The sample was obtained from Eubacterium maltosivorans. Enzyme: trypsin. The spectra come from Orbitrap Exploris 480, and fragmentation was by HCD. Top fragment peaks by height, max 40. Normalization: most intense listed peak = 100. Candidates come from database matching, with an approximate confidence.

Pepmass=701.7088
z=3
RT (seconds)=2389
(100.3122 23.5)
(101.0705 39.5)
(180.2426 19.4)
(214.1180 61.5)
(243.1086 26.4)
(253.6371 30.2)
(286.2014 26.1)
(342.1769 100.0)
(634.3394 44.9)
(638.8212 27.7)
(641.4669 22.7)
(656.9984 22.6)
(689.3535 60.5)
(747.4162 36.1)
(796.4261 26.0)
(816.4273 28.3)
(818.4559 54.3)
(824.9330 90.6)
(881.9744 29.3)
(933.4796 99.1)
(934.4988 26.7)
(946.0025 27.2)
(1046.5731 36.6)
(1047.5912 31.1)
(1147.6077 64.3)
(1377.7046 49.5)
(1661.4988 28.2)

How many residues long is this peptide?
Its length is 19 residues.

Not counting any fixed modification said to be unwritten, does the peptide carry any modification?
No, there is none to report.

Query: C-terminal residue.
R, that is, arginine.

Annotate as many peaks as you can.
immonium Q at 101.07, b2 at 214.12, int(NQ) at 243.11, b3 at 342.18, y5 at 634.34, y12++ at 689.35, y6 at 747.42, y14++ at 796.43, y15-NH3++ at 816.43, y7 at 818.46, y15++ at 824.93, y8 at 933.48, y9 at 1046.57, y10 at 1147.61, y12 at 1377.70

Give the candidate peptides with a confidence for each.
VNQIGTLTETLDAIEMAKR
Est. probability: 99%

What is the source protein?
Enolase (eno, A0A4P9C965), residues 340 to 358.

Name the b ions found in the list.
b2 and b3.

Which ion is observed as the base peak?
m/z 342.1769 is identified as b3, representing the first 3 residues (VNQ), charge 1+.